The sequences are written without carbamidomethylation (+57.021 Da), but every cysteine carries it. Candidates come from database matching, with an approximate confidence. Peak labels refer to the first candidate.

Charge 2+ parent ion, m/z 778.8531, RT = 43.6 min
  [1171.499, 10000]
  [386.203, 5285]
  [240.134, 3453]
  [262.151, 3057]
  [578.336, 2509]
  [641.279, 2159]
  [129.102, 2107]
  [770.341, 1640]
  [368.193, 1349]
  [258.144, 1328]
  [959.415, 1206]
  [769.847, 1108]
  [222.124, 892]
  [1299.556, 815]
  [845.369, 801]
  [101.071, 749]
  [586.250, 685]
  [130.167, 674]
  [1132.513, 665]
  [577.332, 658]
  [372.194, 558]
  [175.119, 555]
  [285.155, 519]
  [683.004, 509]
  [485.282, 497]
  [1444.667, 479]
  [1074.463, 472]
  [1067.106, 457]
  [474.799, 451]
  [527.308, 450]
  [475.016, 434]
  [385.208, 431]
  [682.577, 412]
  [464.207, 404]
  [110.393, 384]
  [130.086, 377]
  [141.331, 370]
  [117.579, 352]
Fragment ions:
ion	m/z
y1 +R	175.119
y2 +S	262.151
y4 +SD	464.207
y7 +SFF	845.369
y8 +N	959.415
y10 +PD	1171.499
y10^2	586.250
y11 +Q	1299.556
b2 +EK	258.144
b3 +Q	386.203
y11-H2O^2	641.279
b2-H2O	240.134
b3-H2O	368.193
p-H2O^2	769.847
p-NH3^2	770.341
imm. Q	101.071
Top candidate: EKQPDNSFFSDSR, 99%
Mods: none
Molecular formula: C66H97N19O25
Theoretical neutral mass: 1555.6903 Da
Error: +0.9 ppm
Bond coverage: 7 of 12
Observed mass: 1555.692 Da
Residues whose order the peaks leave open: E1-K2, P4-D5, S7-F9, S10-D11

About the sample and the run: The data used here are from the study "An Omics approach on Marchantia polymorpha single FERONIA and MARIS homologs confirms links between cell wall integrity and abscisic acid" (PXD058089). The sample comes from Marchantia polymorpha. Digestion: trypsin. The measurements used Q Exactive Plus as the mass spectrometer and HCD for fragmentation.